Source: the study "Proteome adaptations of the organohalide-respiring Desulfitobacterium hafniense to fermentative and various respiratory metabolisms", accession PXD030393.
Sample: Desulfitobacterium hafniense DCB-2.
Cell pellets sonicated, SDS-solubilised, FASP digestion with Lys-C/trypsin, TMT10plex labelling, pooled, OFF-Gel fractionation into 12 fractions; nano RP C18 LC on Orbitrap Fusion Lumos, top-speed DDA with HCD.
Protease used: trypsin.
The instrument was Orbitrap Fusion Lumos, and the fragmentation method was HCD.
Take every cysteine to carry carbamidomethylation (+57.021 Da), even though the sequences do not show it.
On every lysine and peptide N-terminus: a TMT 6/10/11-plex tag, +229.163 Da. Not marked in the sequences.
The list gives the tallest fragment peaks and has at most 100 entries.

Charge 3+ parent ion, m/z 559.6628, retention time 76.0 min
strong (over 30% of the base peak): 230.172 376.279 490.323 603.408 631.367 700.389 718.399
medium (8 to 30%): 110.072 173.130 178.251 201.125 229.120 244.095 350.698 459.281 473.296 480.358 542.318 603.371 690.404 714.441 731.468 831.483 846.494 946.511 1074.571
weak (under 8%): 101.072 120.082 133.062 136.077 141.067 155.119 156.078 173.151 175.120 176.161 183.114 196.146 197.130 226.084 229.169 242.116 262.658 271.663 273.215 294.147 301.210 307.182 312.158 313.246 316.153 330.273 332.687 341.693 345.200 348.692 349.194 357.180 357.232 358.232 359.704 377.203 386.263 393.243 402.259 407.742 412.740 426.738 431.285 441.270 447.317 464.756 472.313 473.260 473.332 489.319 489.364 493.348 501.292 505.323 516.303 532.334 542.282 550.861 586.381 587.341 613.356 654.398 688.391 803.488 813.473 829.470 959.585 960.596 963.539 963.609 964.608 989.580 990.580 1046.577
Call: AGTTASLDQLNK (confidence 0.99)
Molecular formula: C66[13C]8H127N17[15N]2O24; Bond coverage: 10 of 11; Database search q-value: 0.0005; Species: Desulfitobacterium hafniense; Order not shown by the fragments: T4-A5
Annotation:
376.279  y_1
490.323  y_2
603.408  y_3
731.468  y_4
846.494  y_5
959.585  y_6
301.210  b_1
358.232  b_2
459.281  b_3
631.367  b_5
718.399  b_6
831.483  b_7
946.511  b_8
1074.571  b_9
472.313  y_2-18
473.296  y_2-17
586.381  y_3-17
714.441  y_4-17
829.470  y_5-17
441.270  b_3-18
542.318  b_4-18
613.356  b_5-18
700.389  b_6-18
813.473  b_7-18
273.215  a_1
431.285  a_3
603.371  a_5
690.404  a_6
803.488  a_7
1046.577  a_9
173.130  SL-28 internal
183.114  SL-18 internal
201.125  SL internal
229.120  LD internal
244.095  DQ internal
316.153  SLD internal
357.180  LDQ internal
101.072  immonium Q
230.172  tag ion